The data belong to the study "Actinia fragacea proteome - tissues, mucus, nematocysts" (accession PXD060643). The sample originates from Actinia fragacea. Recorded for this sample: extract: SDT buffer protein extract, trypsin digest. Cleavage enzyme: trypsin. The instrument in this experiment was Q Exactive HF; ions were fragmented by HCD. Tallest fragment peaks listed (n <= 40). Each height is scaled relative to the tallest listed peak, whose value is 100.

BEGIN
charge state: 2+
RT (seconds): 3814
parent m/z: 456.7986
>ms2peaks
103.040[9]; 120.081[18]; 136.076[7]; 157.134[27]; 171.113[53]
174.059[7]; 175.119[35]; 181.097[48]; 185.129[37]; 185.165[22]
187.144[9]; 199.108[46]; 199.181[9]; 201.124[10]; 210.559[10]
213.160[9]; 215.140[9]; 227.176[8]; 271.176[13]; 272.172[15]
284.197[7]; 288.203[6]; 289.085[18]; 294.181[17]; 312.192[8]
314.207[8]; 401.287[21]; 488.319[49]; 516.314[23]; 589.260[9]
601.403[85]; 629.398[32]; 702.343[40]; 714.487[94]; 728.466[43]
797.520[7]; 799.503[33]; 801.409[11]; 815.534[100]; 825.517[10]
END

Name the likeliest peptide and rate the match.
IAVIDLLR (99%)

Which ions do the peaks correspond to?
157.134 is a2; 175.119 is y1; 185.129 is b2; 271.176 is y2-NH3; 284.197 is b3; 288.203 is y2; 401.287 is y3; 516.314 is y4; 629.398 is y5; 728.466 is y6; 799.503 is y7

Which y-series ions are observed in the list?
y1, y2, y3, y4, y5, y6 and y7.

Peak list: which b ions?
b2 and b3.